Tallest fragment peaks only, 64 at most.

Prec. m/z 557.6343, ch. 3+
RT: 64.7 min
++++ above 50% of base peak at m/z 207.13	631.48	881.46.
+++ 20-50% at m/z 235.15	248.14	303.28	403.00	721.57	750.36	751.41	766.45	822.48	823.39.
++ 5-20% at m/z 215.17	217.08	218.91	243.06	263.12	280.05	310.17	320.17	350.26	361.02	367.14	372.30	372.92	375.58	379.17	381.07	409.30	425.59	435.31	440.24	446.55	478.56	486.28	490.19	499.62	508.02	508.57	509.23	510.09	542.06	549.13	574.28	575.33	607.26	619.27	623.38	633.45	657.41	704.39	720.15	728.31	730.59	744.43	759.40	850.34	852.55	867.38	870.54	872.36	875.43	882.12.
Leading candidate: N[+0.9840]GVHVNQVTNVFITK - high, 95%
PTMs: deamidation on N1 | Elemental formula: C74H119N21O23 | Calculated mass: 1669.8788 Da | Cleavages seen: 5 of 14 | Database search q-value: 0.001 | Measured neutral mass: 1669.881 Da
Fragment matches: 248.14 y_2; 607.26 y_5; 721.57 y_6; 822.48 y_7; 409.30 b_4; 750.36 b_7 or y_13^2

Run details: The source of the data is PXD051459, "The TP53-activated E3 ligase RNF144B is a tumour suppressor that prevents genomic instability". The sample originates from Mus musculus. Conditions of this sample: material: oncogene-expressing (E1A, HRas G12V) mouse embryonic fibroblasts; genotype: control shRNA (Renilla); medium: DMEM with 10% FBS. The enzyme used for digestion was trypsin. Fragmentation was carried out by HCD, with Orbitrap Eclipse as the instrument. Fragment m/z values are accurate only to about 0.5.